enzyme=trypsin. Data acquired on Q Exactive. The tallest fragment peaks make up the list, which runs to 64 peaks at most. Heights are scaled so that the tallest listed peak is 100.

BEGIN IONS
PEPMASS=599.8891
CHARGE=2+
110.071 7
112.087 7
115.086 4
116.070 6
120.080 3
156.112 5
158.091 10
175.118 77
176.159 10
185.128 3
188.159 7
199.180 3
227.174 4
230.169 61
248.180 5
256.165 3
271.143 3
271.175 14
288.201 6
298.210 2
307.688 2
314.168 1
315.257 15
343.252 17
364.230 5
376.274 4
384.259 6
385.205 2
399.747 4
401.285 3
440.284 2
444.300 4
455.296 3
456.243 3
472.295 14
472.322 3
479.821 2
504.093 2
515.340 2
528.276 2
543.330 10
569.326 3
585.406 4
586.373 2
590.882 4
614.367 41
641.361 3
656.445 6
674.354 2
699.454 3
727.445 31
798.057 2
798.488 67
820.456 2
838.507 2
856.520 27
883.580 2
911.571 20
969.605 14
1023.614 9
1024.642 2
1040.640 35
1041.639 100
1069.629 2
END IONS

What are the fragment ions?
175.118 [y1] | 288.201 [y2] | 401.285 [y3] | 472.322 [y4] | 585.406 [y5] | 656.445 [y6] | 856.520 [y8] | 343.252 [b1] | 472.295 [b2] | 543.330 [b3] | 614.367 [b4] | 727.445 [b5] | 798.488 [b6] | 911.571 [b7] | 158.091 [y1-NH3] | 271.175 [y2-NH3] | 384.259 [y3-NH3] | 455.296 [y4-NH3] | 838.507 [y8-H2O] | 315.257 [a1] | 444.300 [a2] | 515.340 [a3] | 586.373 [a4] | 699.454 [a5] | 883.580 [a7] | 590.882 [precursor-H2O++] | 185.128 [internal AI] | 199.180 [internal LL-CO] | 227.174 [internal LL] | 256.165 [internal AAI] | 298.210 [internal IAL] | 385.205 [internal EAAI] | 112.087 [immonium R-NH3] | 230.169 [intact tag]

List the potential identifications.
- [TMT6plex]-LEAAIALLR, probability 0.99

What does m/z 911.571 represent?
m/z 911.571 is identified as b7, representing the first 7 residues (LEAAIAL), charge 1+.

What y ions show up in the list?
y1, y2, y3, y4, y5, y6 and y8.

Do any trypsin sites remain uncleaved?
The peptide contains none.